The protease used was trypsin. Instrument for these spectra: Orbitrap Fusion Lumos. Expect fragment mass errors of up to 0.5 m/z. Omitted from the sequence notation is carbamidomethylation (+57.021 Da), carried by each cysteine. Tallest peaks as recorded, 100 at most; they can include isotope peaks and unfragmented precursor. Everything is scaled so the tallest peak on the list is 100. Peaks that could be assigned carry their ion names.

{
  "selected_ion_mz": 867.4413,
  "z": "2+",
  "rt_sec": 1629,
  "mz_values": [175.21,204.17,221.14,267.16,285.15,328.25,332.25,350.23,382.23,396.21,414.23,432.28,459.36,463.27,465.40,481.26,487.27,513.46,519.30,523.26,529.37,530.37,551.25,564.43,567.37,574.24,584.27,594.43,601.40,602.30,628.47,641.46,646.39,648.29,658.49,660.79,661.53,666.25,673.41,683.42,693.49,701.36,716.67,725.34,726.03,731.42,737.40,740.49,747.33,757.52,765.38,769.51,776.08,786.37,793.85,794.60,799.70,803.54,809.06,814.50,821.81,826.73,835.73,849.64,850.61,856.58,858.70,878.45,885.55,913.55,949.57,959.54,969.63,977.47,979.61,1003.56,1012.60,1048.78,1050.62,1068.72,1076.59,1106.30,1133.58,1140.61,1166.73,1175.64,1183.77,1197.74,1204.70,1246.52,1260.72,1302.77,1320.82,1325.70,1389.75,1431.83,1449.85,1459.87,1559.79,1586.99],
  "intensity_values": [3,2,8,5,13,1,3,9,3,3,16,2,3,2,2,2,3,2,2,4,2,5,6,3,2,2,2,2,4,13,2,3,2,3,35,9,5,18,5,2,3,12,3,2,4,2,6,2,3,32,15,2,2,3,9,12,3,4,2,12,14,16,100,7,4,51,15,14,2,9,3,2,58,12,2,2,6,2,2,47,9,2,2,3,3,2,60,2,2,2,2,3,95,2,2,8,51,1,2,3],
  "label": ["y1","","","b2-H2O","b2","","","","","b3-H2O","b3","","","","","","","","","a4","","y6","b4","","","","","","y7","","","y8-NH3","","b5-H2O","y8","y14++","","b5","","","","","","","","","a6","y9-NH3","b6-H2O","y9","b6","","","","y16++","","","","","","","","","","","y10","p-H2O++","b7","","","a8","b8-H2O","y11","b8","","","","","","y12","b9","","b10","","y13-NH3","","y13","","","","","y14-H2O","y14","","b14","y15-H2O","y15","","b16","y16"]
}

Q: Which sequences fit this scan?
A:
1. M(ox)HEHDVIVVGAGGAGLR: 99%

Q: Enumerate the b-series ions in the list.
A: b2, b3, b4, b5, b6, b7, b8, b9, b10, b14 and b16.

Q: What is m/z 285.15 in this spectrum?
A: Peak m/z 285.15 -> b2: the first 2 residues (MH), charge 1+.